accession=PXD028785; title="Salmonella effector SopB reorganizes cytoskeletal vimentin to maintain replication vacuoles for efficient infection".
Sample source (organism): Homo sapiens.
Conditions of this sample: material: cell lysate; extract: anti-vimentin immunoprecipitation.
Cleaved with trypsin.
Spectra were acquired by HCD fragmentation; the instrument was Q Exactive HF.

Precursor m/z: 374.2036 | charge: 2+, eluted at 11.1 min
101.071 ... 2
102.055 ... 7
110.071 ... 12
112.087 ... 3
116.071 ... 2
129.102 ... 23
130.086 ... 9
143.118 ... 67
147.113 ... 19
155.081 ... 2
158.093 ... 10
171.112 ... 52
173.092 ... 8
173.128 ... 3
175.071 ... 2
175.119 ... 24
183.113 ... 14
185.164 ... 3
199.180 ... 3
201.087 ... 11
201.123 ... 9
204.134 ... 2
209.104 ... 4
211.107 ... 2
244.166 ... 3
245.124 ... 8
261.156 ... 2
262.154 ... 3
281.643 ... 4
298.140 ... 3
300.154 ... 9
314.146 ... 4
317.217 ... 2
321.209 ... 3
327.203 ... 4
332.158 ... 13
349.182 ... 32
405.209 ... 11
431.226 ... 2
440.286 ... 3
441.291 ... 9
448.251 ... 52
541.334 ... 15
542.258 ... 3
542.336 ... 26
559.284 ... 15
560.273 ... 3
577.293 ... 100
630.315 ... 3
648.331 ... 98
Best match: VAEVSSR
Match confidence: confident, 99%
Modified residues: none | Error: +0.5 ppm | Bonds covered: 6 of 6 | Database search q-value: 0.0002 | From protein: Ribosomal RNA-processing protein 8 (RRP8, O43159) | Taxon: Homo sapiens | Order not shown by the fragments: none
Matched peaks: 102.055 immonium E | 112.087 immonium R-NH3 | 143.118 a2 | 158.093 y1-NH3 | 171.112 b2 | 173.092 AE-CO internal | 175.071 SS internal | 175.119 y1 | 201.087 AE internal | 245.124 y2-NH3 | 262.154 y2 | 300.154 b3 | 332.158 y3-NH3 | 349.182 y3 | 431.226 y4-NH3 | 448.251 y4 | 559.284 y5-H2O | 577.293 y5 | 630.315 y6-H2O | 648.331 y6